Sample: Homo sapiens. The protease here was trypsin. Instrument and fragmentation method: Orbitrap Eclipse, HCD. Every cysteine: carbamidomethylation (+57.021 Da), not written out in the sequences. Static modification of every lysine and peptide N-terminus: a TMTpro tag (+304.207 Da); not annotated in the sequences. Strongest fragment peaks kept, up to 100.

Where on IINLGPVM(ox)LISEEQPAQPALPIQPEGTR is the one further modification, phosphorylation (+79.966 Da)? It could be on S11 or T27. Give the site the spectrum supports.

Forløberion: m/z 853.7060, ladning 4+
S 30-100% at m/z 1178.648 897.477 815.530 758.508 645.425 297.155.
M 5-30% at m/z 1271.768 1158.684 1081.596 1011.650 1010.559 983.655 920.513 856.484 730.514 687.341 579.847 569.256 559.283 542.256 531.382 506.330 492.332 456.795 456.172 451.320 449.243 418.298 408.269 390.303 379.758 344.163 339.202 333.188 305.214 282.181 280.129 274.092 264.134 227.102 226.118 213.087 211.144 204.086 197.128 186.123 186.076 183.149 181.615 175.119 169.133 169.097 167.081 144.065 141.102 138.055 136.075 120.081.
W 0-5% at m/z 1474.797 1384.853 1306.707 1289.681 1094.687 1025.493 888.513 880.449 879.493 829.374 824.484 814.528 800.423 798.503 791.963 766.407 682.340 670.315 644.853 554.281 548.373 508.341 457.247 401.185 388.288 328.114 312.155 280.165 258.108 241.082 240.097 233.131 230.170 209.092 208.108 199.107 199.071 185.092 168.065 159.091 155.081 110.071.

S11 bears the modification, and the peptide is IINLGPVM(ox)LIS(ph)EEQPAQPALPIQPEGTR. A modification at S11 accounts for y5 at 559.283, y8 at 897.477 and y11 at 1178.648, whereas one at T27 does not.

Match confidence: very strong
Matched peaks:
y1 175.119
y3 333.188
y5 559.283
y6 687.341
y7 800.423
y8 897.477
y8++ 449.243
y9 1010.559
y10 1081.596
y11 1178.648
y12 1306.707
y14 1474.797
b1 418.298
b2 531.382
b3 645.425
b4 758.508
b5 815.530
b7 1011.650
b8 1158.684
b9 1271.768
b10 1384.853
y5-NH3 542.256
y6-NH3 670.315
y8-NH3 880.449
y12-NH3 1289.681
y12-H2O++ 644.853
b5-NH3 798.503
b8-CH4SO 1094.687
a1 390.303
a4 730.514
a7 983.655
internal PA-CO 141.102
internal GP 155.081
internal PA 169.097
internal PV-CO 169.133
internal LP-CO 183.149
internal PV 197.128
internal PE-CO 199.107
internal PE-H2O 209.092
internal LP 211.144
internal QP 226.118
internal PE 227.102
internal EQ-H2O 240.097
internal EQ 258.108
internal PAL 282.181
internal QPA 297.155
internal PIQ 339.202
internal PVM(ox) 344.163
internal GPVM(ox) 401.185
internal PVM(ox)L 457.247
whole tag 305.214